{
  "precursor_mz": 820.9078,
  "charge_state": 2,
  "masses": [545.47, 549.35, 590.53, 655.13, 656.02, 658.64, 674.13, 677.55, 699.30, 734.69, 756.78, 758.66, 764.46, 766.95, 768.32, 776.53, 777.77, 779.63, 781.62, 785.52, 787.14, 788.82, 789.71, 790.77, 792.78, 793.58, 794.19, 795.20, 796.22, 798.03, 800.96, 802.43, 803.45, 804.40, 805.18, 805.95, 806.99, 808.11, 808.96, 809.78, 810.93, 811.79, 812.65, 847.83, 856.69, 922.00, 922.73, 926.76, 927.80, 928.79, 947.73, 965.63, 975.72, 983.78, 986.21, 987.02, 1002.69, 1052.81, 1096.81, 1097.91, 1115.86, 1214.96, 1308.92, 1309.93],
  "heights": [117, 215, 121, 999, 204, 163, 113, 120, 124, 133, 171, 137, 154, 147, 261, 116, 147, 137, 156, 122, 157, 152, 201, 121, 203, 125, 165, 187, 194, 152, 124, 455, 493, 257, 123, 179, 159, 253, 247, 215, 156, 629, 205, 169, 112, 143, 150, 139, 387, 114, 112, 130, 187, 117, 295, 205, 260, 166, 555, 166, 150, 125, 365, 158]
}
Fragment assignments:
655.13,y11 2+
811.79,p-H2O 2+
1096.81,y9
1308.92,y11
1097.91,y9 isotope
1309.93,y11 isotope
785.52,y14 2+
Best candidate: AGGFPDPEIVHYNPK
Confidence: probable
Other candidates: none in contention
PTMs: none | Formula: C76H109N19O22 | Monoisotopic mass: 1639.7995 Da | Observed mass: 1639.801 Da | Residues the ladder does not order: G2-F4, P5-D6, P7-K15

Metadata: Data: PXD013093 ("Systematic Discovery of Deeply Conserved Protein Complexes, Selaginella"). Material from Selaginella moellendorffii was analysed. Experimental condition: run type: fraction series; material: green tissue; extract: native protein extract, size exclusion chromatography; fraction: SEC fraction 26. Peptides were generated by digestion with trypsin. Instrument | Orbitrap Fusion Lumos. Fragment tolerance: 0.5 m/z.